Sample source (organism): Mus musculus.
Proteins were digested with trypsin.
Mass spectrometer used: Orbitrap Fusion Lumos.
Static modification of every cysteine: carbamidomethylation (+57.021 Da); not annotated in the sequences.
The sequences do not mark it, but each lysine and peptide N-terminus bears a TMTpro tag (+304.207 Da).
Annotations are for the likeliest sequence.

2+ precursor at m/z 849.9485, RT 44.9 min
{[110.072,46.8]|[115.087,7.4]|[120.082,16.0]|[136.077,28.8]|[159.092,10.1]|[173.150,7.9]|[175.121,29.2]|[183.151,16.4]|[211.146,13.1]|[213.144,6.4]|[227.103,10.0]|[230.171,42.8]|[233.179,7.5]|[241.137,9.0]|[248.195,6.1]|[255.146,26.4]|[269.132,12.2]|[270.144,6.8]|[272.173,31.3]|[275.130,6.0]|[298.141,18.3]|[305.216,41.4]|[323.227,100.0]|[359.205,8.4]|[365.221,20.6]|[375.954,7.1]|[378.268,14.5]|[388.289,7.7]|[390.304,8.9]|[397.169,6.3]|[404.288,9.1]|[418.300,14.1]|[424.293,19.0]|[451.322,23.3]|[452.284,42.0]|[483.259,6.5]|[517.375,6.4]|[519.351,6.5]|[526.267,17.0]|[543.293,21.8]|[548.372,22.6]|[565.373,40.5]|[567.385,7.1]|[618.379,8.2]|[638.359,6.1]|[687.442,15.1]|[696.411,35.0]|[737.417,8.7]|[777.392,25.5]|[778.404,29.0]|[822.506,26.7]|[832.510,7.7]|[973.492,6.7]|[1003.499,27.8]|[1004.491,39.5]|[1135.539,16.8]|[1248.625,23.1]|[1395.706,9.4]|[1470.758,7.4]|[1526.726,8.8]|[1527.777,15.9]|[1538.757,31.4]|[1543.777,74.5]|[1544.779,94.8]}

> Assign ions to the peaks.
y1 175.121
y2 272.173
y3 359.205
y5 543.293
y7 777.392
y9 1003.499
b1 452.284
b2 565.373
b3 696.411
y2-NH3 255.146
y5-NH3 526.267
a1 424.293
internal-PEA 298.141
imm F 120.082
imm Y 136.077
intact tag 305.216

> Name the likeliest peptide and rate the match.
- FLMPEAYPSSPR | near certain, 99%